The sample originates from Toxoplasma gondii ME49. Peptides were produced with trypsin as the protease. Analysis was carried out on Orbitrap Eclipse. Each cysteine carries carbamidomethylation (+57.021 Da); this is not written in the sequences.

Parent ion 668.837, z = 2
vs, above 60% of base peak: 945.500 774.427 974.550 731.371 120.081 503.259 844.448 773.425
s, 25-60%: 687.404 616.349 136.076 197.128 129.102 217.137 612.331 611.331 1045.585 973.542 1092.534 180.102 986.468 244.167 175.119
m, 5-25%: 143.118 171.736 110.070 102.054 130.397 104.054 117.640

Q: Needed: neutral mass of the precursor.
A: The neutral mass is 1335.659 Da, from (m/z − 1.00728) × 2.

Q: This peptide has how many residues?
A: It contains 12 residues.

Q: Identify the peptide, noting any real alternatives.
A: MLM[Oxidation]TLDIPGSSR, 95% / M[Oxidation]LMTLDIPGSSR, 5%
Same sequence; the site is what is uncertain.

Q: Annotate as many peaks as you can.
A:
  175.119 y(1)
  503.259 y(5)
  616.349 y(6)
  731.371 y(7)
  844.448 y(8)
  945.500 y(9)
  1092.534 y(10)
  217.137 a(2)
  104.054 imm(M)

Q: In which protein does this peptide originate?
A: Omega secalin, putative (TGME49_231960, S8EZU9), residues 1125 to 1136.

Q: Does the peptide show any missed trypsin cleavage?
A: There are none.

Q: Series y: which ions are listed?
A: y1, y5, y6, y7, y8, y9 and y10.

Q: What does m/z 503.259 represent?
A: m/z 503.259 is identified as y(5), representing the last 5 residues (PGSSR), charge 1+.